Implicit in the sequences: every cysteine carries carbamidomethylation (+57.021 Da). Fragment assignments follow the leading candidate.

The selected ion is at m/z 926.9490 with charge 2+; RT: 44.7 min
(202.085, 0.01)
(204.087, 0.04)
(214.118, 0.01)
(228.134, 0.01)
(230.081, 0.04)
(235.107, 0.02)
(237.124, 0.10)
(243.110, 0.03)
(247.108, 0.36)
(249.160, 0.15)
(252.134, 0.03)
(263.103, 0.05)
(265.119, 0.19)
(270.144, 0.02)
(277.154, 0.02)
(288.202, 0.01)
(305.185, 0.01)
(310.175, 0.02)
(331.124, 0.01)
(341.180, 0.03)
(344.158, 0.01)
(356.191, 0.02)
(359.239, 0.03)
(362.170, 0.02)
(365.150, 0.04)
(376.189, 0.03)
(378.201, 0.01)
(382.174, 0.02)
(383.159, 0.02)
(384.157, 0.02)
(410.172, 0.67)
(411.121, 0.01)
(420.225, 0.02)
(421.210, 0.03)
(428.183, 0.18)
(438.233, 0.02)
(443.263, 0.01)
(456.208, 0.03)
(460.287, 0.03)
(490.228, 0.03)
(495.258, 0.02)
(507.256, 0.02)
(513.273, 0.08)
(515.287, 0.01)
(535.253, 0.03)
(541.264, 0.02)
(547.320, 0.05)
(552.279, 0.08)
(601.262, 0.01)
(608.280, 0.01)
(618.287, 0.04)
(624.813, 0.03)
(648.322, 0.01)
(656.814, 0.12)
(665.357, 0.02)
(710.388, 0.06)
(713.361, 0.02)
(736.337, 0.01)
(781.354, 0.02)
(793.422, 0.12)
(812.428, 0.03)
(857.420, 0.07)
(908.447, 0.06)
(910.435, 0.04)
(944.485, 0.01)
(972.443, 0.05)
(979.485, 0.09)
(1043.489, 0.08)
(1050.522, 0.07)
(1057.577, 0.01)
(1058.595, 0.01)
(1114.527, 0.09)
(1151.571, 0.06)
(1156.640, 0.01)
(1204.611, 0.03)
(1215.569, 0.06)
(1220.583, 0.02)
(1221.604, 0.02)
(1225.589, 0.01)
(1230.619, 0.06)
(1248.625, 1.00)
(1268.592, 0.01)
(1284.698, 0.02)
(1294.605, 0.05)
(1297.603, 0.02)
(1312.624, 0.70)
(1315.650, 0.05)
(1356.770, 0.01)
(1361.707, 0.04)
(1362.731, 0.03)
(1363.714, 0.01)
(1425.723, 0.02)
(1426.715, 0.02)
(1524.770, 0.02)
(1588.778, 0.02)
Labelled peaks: 288.202 (y2+ +LR); 359.239 (y3+ +A); 460.287 (y4+ +T); 547.320 (y5+ +S); 710.388 (y6+ +Y); 857.420 (y7+ +M[Oxidation]); 972.443 (y8+ +D); 1043.489 (y9+ +A); 1114.527 (y10+ +A); 1215.569 (y11+ +T); 608.280 (y11++); 1312.624 (y12+ +P); 656.814 (y12++); 1425.723 (y13+ +I); 713.361 (y13++); 1588.778 (y14+ +Y); 265.119 (b2+ +YT); 428.183 (b3+ +Y); 541.264 (b4+ +I); 443.263 (y4-NH3+); 793.422 (y7-CH4SO+); 908.447 (y8-CH4SO+); 979.485 (y9-CH4SO+); 1050.522 (y10-CH4SO+); 1151.571 (y11-CH4SO+); 1248.625 (y12-CH4SO+); 1294.605 (y12-H2O+); 624.813 (y12-CH4SO++); 1361.707 (y13-CH4SO+); 1524.770 (y14-CH4SO+); 247.108 (b2-H2O+); 410.172 (b3-H2O+); 237.124 (a2+); 513.273 (a4+); 249.160 (int(YI-CO)); 252.134 (int(PTA-H2O)); 270.144 (int(PTA)); 277.154 (int(YI)); 341.180 (int(PTAA)); 378.201 (int(TYI)); 456.208 (int(PTAAD)); 1426.715 (y13+ isotope)
Candidates: {"YTYIPTAADM[Oxidation]YSTALR": 0.99}
Bonds covered: 13 of 15
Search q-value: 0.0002
Protein match: Basic juvenile hormone-suppressible protein 1 (LOC113509921, A0A6J1WF64)
Neutral mass: 1851.883 Da

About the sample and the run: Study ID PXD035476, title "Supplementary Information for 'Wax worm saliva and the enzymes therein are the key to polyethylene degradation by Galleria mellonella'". Sampled organism(s): Galleria mellonella. The study asks whether wax worm (Galleria mellonella larva) saliva and its enzymes oxidize and depolymerize polyethylene. Saliva proteins were profiled by shotgun proteomics, and fractions from size exclusion and ion exchange chromatography were analysed to narrow down candidate oxidases. The sample: material: saliva; time: larva; medium: beeswax. Peptides were generated by digestion with trypsin. Tandem mass spectra were obtained on Q Exactive HF.